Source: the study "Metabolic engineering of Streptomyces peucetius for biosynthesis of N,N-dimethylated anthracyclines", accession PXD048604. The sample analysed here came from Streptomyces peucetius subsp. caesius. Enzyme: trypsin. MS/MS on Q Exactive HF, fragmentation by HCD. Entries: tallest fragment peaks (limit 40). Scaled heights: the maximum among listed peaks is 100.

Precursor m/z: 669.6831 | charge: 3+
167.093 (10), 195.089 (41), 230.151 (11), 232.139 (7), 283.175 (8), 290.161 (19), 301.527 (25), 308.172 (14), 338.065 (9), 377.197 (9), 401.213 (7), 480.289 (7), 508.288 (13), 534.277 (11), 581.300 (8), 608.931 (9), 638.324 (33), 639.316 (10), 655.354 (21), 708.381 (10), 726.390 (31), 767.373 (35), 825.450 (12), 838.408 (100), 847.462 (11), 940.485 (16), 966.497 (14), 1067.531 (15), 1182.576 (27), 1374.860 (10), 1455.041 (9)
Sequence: HGISLFAVDTKAEGYSVGR - almost certain
PTMs: none | Formula: C89H139N25O28 | Bonds covered: 13 of 18 | Observed mass: 2006.027 Da | Residues the ladder does not order: H1-G2, S4-L5, Y15-V17, G18-R19
Peaks accounted for:
* 232.14 = y2
* 581.30 = y5
* 638.32 = y6
* 767.37 = y7
* 838.41 = y8
* 966.50 = y9
* 1067.53 = y10
* 534.28 = y10++
* 1182.58 = y11
* 195.09 = b2
* 308.17 = b3
* 508.29 = b5
* 655.35 = b6
* 726.39 = b7
* 825.45 = b8
* 940.49 = b9
* 401.21 = y4-NH3
* 290.16 = b3-H2O
* 377.20 = b4-H2O
* 708.38 = b7-H2O
* 167.09 = a2
* 480.29 = a5
* 230.15 = internal TK